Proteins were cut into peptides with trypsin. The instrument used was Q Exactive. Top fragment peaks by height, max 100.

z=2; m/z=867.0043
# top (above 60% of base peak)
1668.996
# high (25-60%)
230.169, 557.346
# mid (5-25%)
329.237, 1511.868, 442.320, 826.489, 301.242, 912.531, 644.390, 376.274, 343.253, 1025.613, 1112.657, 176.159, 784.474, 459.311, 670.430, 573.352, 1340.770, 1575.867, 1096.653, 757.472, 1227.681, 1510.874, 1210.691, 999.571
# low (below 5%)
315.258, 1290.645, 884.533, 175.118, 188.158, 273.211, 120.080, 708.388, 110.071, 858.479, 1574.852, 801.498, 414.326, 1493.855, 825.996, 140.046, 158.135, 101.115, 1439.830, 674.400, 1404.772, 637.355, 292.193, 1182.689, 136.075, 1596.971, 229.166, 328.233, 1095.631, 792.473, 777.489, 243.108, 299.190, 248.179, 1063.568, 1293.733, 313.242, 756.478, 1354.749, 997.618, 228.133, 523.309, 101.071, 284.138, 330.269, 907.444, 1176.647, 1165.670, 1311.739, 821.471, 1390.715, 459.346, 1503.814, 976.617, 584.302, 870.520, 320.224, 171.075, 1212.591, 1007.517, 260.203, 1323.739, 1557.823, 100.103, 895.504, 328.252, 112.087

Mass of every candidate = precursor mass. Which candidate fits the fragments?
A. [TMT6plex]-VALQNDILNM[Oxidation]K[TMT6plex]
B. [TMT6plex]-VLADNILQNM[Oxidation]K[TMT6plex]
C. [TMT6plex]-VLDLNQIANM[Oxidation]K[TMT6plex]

Option C: [TMT6plex]-VLDLNQIANM[Oxidation]K[TMT6plex].

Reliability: 99%
Marked peaks: 101.07 (imm. Q), 230.17 (intact tag), 301.24 (a1), 329.24 (b1), 376.27 (y1), 414.33 (a2), 442.32 (b2), 459.31 (y2-CH4SO), 523.31 (y2), 557.35 (b3), 573.35 (y3-CH4SO), 637.36 (y3), 644.39 (y4-CH4SO), 670.43 (b4), 708.39 (y4), 756.48 (a5), 757.47 (y5-CH4SO), 784.47 (b5), 821.47 (y5), 858.48 (p-NH3 2+), 884.53 (a6), 895.50 (b6-NH3), 912.53 (b6), 997.62 (a7), 999.57 (y7-CH4SO), 1025.61 (b7), 1063.57 (y7), 1096.65 (b8), 1112.66 (y8-CH4SO), 1176.65 (y8), 1210.69 (b9), 1227.68 (y9-CH4SO), 1293.73 (b10-CH4SO), 1340.77 (y10-CH4SO), 1404.77 (y10)